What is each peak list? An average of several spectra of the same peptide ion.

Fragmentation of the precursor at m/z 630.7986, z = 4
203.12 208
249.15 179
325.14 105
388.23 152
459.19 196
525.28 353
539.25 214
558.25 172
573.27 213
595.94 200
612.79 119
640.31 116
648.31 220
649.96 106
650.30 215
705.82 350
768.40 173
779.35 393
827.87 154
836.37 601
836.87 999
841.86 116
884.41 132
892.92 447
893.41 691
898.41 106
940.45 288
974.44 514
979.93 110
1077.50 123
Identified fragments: y4 (388.23), y5 +H (525.28), y6 +D (640.31), y7 +K (768.40), y9 +GD (940.45), y10 +H (1077.50), y10++ (539.25), y11++ +F (612.79), y12++ +A (648.31), y13++ +D (705.82), y14++ +F (779.35), y15++ +N (836.37), y16++ +L (892.92), y17++ +Y (974.44), y17+++ (649.96), y20++++ +N(+0.98)NI (573.27), y15-NH3++ (827.87), y16-NH3++ (884.41), a2 (203.12), y17+++ 13C (650.30), y15++ 13C (836.87), y16++ 13C (893.41)
Leading candidate: MVN(+0.98)NIYLNFDAFHGDKDHGGVR - 60%; alternatively MVNN(+0.98)IYLNFDAFHGDKDHGGVR - 35%
The doubt is over which residue is modified.

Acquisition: The sample analysed here came from Zea mays. The data were collected using CID fragmentation.